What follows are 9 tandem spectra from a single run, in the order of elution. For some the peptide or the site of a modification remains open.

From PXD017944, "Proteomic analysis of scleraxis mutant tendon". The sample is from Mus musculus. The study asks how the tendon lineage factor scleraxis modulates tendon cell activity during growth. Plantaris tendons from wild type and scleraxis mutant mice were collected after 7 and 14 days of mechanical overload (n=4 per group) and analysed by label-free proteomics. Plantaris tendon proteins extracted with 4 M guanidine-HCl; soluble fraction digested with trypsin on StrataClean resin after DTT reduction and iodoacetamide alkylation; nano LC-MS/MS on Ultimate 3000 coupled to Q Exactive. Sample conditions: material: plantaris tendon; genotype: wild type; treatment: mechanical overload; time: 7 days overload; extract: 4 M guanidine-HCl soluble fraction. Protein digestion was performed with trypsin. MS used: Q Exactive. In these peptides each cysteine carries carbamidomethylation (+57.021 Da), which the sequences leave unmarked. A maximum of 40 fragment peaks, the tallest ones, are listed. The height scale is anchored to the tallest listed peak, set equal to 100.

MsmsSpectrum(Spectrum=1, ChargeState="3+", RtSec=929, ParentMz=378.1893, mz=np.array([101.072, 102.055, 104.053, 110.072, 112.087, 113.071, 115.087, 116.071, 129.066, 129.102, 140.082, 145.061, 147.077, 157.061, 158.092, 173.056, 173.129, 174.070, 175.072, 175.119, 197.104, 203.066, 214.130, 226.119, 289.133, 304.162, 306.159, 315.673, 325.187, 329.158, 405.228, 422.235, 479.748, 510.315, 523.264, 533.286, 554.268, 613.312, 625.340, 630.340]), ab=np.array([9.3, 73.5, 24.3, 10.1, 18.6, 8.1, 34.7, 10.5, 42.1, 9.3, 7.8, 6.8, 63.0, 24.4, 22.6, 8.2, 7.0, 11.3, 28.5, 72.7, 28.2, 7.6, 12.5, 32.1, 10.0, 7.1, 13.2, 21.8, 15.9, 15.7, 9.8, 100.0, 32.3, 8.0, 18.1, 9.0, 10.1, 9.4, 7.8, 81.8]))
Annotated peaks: {"175.119": "y1 +R", "306.159": "y2 +M", "405.228": "y3 +V", "533.286": "y4 +Q", "630.340": "y5 +P", "315.673": "y5++", "422.235": "y7++ +GR", "479.748": "y8++ +D", "523.264": "y9++ +S", "175.072": "b2 +SS", "158.092": "y1-NH3", "289.133": "y2-NH3", "613.312": "y5-NH3", "157.061": "b2-H2O", "147.077": "a2", "145.061": "DG-CO internal", "173.056": "DG internal", "203.066": "SD internal", "214.130": "GR internal", "226.119": "PQ internal", "325.187": "PQV internal", "329.158": "DGR internal", "101.072": "Imm-Q", "104.053": "Imm-M", "112.087": "Imm-R-NH3"}
Peptide candidates:
1. SSDGRPQVMR (prob. 0.99)

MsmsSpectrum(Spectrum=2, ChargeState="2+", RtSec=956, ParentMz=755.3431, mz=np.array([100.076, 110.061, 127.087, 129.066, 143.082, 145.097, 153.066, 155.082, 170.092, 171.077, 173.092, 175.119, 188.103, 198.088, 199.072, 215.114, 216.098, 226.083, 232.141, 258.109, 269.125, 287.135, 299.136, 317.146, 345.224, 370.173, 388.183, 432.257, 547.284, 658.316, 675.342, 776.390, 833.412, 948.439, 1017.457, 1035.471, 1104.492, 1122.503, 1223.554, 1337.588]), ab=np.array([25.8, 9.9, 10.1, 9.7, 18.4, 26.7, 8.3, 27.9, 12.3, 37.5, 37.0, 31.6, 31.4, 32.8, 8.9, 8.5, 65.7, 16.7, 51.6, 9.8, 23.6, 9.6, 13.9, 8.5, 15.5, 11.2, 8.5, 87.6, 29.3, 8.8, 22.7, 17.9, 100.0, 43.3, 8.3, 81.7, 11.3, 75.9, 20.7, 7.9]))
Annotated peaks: no assignments
Peptide candidates: unknown

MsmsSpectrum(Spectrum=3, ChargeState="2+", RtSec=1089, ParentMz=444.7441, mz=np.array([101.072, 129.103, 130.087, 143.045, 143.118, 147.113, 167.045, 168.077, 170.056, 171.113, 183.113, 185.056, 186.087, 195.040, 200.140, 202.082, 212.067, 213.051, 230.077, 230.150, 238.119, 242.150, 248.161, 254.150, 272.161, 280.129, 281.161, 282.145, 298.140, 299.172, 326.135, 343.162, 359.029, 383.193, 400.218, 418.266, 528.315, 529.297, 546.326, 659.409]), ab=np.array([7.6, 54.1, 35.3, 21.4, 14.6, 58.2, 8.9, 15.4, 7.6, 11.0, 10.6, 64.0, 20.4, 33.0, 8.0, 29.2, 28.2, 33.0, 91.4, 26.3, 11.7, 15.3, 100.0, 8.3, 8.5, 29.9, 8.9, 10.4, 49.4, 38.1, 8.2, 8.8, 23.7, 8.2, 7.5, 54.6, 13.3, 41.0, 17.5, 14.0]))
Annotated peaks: no assignments
Peptide candidates: unknown

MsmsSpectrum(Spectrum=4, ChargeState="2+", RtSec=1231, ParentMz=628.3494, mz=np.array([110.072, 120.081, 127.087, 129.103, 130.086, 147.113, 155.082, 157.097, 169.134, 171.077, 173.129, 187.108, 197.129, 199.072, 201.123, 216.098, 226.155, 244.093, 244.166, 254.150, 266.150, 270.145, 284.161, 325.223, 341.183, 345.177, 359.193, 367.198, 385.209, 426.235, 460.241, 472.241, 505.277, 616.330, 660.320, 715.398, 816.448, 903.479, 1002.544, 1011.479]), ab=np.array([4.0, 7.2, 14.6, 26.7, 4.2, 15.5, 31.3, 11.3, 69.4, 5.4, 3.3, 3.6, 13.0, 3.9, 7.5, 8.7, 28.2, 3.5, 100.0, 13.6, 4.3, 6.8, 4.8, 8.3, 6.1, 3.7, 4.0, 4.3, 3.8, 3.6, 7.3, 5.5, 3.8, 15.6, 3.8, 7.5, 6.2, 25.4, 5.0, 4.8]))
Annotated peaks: {"147.113": "y1 +K", "244.166": "y2 +P", "359.193": "y3 +D", "460.241": "y4 +T", "616.330": "y6 +GV", "715.398": "y7 +V", "816.448": "y8 +T", "903.479": "y9 +S", "1002.544": "y10 +V", "157.097": "b2 +VG", "254.150": "b3 +P", "130.086": "y1-NH3", "341.183": "y3-H2O", "129.103": "a2", "226.155": "a3", "127.087": "GP-CO internal", "155.082": "GP internal", "169.134": "PV-CO internal", "173.129": "TV-CO internal", "187.108": "VS internal", "197.129": "PV internal", "201.123": "TV internal", "266.150": "PVS-H2O internal", "284.161": "PVS internal", "345.177": "STVG internal", "385.209": "PVST internal"}
Peptide candidates:
1. VGPVSTVGVTDPK (prob. 0.99)

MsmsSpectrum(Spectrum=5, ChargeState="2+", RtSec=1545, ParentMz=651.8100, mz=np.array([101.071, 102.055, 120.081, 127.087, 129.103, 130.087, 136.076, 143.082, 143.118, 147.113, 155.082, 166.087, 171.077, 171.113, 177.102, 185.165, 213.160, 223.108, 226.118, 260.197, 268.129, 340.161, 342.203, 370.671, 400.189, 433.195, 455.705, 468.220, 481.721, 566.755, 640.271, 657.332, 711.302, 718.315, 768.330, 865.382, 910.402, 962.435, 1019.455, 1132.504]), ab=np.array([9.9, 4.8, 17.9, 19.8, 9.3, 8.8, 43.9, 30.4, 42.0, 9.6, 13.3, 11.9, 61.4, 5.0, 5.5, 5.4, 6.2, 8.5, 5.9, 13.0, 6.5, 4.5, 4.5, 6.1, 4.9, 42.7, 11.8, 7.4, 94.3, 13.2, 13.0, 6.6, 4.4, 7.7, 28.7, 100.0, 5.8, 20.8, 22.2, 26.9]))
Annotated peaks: no assignments
Peptide candidates: no reliable match

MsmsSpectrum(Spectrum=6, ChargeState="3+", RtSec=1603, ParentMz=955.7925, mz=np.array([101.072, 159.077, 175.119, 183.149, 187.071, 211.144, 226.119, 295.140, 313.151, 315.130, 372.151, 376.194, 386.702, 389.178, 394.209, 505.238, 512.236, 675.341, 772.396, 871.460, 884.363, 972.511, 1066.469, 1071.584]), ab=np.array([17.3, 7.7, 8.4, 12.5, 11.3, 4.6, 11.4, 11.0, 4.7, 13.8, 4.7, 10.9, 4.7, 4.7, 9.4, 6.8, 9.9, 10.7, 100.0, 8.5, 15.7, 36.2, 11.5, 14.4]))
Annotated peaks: {"175.119": "y1 +R", "376.194": "y3 +SN", "505.238": "y4 +E", "675.341": "y6 +GL", "772.396": "y7 +P", "386.702": "y7++", "871.460": "y8 +V", "972.511": "y9 +T", "1071.584": "y10 +V", "187.071": "b2 +DA", "315.130": "b3 +Q", "372.151": "b4 +G", "159.077": "a2", "183.149": "PI-CO internal", "211.144": "PI internal", "226.119": "QP internal", "295.140": "PQS-H2O internal", "313.151": "PQS internal", "512.236": "PIEGD internal", "101.072": "Imm-Q"}
Peptide candidates:
1. DAQGQPQSVPIEGDENEVTVPGLESNR (prob. 0.90)

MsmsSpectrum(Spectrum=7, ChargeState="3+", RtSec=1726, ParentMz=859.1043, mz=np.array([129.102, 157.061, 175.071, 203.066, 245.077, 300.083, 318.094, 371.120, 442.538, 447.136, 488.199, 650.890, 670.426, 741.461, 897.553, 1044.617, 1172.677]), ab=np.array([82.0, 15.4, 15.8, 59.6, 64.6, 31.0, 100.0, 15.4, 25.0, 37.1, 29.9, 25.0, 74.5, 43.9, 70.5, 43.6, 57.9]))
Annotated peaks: {"670.426": "y6", "741.461": "y7 +A", "897.553": "y9 +GV", "1044.617": "y10 +F", "1172.677": "y11 +Q", "650.890": "y12++ +K", "203.066": "b2 +SD", "318.094": "b3 +D", "447.136": "b4 +E", "300.083": "b3-H2O", "175.071": "a2", "245.077": "DE internal"}
Peptide candidates:
1. SDDEVDDSAVELKQFGVAPLTIAR (prob. 0.90)

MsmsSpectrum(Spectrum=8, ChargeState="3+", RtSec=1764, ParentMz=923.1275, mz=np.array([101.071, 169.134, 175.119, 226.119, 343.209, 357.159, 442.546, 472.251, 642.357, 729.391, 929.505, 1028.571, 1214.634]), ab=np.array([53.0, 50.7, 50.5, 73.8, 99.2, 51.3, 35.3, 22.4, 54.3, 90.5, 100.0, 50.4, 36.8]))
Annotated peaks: {"175.119": "y1 +R", "343.209": "y3 +PA", "472.251": "y4 +E", "642.357": "y6 +GL", "729.391": "y7 +S", "929.505": "y9 +TV", "1028.571": "y10 +V", "1214.634": "y12 +GE", "226.119": "QP internal", "357.159": "PQM internal", "101.071": "Imm-Q"}
Peptide candidates:
1. DTQGQPQMVPVSGDLGEVTVSGLEPAR (prob. 0.90)

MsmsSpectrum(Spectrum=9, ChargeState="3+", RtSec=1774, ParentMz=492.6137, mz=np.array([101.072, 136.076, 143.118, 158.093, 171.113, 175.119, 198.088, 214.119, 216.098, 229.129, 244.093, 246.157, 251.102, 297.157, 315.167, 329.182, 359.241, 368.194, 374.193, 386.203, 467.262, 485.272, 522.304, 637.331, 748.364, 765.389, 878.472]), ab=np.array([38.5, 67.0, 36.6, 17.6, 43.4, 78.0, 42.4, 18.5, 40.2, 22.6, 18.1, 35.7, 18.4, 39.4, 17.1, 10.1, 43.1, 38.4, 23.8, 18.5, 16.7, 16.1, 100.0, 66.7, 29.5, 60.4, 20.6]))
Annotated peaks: {"175.119": "y1 +R", "246.157": "y2 +A", "359.241": "y3 +L", "522.304": "y4 +Y", "637.331": "y5 +D", "765.389": "y6 +Q", "878.472": "y7 +L", "171.113": "b2 +VA", "485.272": "b5 +VNT", "158.093": "y1-NH3", "229.129": "y2-NH3", "748.364": "y6-NH3", "374.193": "y6-H2O++", "467.262": "b5-H2O", "143.118": "a2", "198.088": "NT-H2O internal", "214.119": "VN internal", "216.098": "NT internal", "244.093": "QD internal", "297.157": "VNT-H2O internal", "315.167": "VNT internal", "329.182": "NTL internal", "386.203": "AVNT internal", "101.072": "Imm-Q", "136.076": "Imm-Y"}
Peptide candidates:
1. VAVNTLLQDYLAR (prob. 0.99)